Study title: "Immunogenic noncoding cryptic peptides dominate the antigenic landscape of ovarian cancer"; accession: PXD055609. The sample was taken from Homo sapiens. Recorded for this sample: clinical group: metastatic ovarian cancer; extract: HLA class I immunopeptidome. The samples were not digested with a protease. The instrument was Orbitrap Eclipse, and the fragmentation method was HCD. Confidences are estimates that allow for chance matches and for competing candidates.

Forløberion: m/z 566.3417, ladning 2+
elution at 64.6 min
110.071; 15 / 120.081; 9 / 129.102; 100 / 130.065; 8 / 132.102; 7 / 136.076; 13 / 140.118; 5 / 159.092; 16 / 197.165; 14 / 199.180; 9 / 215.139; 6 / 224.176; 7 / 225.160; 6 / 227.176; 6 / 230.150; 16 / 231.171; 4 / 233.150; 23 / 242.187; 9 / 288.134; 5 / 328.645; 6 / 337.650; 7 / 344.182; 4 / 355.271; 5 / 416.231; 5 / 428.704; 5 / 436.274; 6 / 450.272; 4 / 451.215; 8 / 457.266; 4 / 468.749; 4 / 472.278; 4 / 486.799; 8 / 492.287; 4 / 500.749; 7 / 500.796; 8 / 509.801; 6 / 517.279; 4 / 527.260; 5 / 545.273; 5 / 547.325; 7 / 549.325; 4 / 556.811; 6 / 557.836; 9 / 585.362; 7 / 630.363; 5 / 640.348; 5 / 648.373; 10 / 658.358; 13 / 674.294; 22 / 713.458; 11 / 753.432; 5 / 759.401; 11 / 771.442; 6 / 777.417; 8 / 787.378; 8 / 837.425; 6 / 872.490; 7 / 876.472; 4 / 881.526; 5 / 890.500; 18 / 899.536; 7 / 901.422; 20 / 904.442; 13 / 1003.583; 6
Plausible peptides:
* KLLETKWTL	99%
Modified residues: none; Elemental formula: C54H90N12O14; Calculated monoisotopic mass: 1130.6699 Da; Cleavages seen: 8 of 8; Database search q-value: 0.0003; Observed mass: 1130.669 Da; Order not shown by the fragments: none
Assignments: y1+ +L = 132.102, y2+ +T = 233.150, y4+ +KW = 547.325, y5+ +T = 648.373, y6+ +E = 777.417, y7+ +L = 890.500, y8+ +L = 1003.583, b2+ +KL = 242.187, b3+ +L = 355.271, b5+ +ET = 585.362, b6+ +K = 713.458, b7+ +W = 899.536, b7++ = 450.272, b8++ +T = 500.796, y2-H2O+ = 215.139, y5-H2O+ = 630.363, y6-H2O+ = 759.401, y7-H2O+ = 872.490, b2-H2O+ = 224.176, b2-NH3+ = 225.160, b7-H2O+ = 881.526, b8-NH3++ = 492.287, internal LET = 344.182, internal TKW = 416.231, internal LLET = 457.266, internal LETK = 472.278, internal TKWT = 517.279, internal ETKW = 545.273, imm(W) = 159.092